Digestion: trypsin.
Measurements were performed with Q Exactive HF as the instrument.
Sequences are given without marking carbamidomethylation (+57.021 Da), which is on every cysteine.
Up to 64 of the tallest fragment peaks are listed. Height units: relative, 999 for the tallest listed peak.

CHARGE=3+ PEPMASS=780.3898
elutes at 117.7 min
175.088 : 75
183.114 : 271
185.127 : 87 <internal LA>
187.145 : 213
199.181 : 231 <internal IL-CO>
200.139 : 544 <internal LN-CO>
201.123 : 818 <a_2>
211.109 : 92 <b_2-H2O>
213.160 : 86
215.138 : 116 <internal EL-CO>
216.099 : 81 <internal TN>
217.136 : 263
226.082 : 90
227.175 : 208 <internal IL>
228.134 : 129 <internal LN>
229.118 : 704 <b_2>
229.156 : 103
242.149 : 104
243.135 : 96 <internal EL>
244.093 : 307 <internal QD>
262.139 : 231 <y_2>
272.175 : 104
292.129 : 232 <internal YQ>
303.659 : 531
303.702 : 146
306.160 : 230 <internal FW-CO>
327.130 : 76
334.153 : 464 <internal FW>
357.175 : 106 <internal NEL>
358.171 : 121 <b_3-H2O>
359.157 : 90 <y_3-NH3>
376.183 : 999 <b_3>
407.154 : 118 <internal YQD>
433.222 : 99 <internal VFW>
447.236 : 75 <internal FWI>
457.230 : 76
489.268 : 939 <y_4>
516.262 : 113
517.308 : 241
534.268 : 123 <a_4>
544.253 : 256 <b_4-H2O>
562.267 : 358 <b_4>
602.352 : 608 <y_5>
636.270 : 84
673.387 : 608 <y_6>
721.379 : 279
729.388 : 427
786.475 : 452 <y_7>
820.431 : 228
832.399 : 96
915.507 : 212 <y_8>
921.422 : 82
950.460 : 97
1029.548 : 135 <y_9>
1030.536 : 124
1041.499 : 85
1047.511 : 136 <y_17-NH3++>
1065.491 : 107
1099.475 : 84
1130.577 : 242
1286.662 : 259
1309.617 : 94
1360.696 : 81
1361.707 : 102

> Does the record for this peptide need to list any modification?
No.

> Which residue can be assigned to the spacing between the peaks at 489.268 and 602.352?
The gap amounts to 113.084; the matching residue is leucine or isoleucine (L/I) at residue mass 113.084.

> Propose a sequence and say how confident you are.
#1 EVFWIYQDQTNELAILNDK, high, 99%

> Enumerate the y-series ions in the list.
y2, y4, y5, y6, y7, y8 and y9.